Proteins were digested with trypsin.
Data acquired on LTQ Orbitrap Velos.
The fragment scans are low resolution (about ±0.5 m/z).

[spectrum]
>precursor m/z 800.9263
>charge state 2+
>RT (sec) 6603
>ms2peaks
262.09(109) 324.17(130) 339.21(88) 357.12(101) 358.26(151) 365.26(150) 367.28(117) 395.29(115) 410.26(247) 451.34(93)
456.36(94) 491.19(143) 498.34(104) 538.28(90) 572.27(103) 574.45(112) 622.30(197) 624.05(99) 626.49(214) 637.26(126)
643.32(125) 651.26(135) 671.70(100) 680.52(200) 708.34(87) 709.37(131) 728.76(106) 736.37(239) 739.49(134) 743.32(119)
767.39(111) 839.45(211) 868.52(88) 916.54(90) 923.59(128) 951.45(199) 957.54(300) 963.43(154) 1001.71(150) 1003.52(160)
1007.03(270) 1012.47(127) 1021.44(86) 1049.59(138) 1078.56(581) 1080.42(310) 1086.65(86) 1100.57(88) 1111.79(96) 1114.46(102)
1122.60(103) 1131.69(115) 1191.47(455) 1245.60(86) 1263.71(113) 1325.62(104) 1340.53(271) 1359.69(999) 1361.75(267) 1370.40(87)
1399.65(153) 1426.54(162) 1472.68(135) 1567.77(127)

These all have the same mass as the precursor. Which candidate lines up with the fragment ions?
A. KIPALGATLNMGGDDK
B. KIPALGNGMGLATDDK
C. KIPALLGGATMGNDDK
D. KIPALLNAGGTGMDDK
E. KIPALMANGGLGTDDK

A, which is KIPALGATLNMGGDDK.

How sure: firm, 99%
Peak assignments:
y2: 262.09
b3: 339.21
b4: 410.26
y5: 491.19
y6: 622.30
b7: 651.26
y14++: 680.52
y7: 736.37
y10-H2O: 1003.52
y10: 1021.44
y11: 1078.56
y12: 1191.47
y13-NH3: 1245.60
y14: 1359.69
y15: 1472.68